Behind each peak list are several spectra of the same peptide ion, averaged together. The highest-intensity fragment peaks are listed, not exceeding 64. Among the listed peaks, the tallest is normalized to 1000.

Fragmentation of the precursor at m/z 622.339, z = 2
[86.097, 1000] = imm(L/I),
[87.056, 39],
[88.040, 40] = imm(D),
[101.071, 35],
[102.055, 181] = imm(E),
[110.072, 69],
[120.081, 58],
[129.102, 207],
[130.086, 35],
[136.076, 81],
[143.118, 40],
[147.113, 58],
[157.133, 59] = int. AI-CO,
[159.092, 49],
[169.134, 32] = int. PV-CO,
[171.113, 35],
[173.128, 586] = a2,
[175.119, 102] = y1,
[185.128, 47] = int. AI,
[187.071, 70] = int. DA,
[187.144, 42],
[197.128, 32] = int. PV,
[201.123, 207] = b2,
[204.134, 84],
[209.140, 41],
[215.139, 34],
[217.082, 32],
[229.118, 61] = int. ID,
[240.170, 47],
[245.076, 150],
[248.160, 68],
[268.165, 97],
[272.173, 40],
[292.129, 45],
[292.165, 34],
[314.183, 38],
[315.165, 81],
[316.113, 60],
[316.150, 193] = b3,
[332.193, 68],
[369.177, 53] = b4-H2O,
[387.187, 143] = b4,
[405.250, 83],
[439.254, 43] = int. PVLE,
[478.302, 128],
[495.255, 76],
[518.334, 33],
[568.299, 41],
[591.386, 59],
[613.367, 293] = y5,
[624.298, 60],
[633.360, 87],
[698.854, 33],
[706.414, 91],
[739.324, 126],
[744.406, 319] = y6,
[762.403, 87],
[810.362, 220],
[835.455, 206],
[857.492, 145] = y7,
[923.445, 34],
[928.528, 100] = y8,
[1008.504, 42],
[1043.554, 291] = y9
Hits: {"SIDAIMPVLER": "99%"}
Formula: C54H94N14O17S; Matched intensity: 57%; Backbone bonds with an ion: 6 of 10; From protein: Dihydroorotase (pyrC, P05020); Protein positions: 119-129; Taxon: Escherichia coli

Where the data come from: This one is from Escherichia coli. The spectra were recorded with HCD fragmentation.